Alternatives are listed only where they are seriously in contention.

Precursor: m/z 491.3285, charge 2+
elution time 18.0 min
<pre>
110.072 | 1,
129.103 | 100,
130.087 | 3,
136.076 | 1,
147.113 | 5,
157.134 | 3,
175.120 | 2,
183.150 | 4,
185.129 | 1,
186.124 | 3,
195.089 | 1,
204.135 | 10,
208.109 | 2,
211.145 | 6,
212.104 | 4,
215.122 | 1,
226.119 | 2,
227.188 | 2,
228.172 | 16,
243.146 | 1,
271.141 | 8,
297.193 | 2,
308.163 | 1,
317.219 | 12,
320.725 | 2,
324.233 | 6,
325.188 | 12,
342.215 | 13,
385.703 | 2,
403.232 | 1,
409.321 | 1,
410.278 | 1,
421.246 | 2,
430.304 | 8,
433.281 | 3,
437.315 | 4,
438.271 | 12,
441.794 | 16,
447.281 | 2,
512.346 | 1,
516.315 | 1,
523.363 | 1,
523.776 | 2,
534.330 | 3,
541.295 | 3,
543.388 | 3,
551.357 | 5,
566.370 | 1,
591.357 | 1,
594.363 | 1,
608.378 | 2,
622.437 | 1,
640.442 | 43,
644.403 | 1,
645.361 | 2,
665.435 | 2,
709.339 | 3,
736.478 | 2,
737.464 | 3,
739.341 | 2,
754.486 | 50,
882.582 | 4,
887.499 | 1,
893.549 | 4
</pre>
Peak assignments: {"y1": 147.113, "y2": 204.135, "y3": 317.219, "y4": 430.304, "y5": 543.388, "y6": 640.442, "y6++": 320.725, "y7": 754.486, "y8": 882.582, "y8++": 441.794, "b2": 228.172, "b3": 342.215, "b6": 665.435, "y1-H2O": 129.103, "y1-NH3": 130.087, "y2-H2O": 186.124, "y7-NH3": 737.464, "y8-NH3++": 433.281, "b2-NH3": 211.145, "b3-NH3": 325.188, "int(NP)": 212.104, "int(KN)": 243.146, "int(PLIL)": 437.315, "int(NPLI)": 438.271}
Putative peptide: VKNPLILGK
Posterior probability: 99%
Other candidates: none found
Modifications: none
Molecular formula: C46H84N12O11
Error: +4.3 ppm
Matched intensity: 79%
Bonds covered: 8 of 8
From protein: LexA repressor (lexA, A0A1M6BKH9)
Position in protein: 186-194

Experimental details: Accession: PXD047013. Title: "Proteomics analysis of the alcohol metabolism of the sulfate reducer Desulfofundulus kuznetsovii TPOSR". Sampled organism(s): Desulfofundulus sp. TPOSR. Conditions of this sample: strain: TPOSR (DSM 110707); genome: GCF_011393055.1; material: cells; treatment: lactate (20 mM) as electron donor; time: mid-exponential phase. The peptides result from digestion with trypsin. Acquired on Orbitrap Exploris 480 with HCD.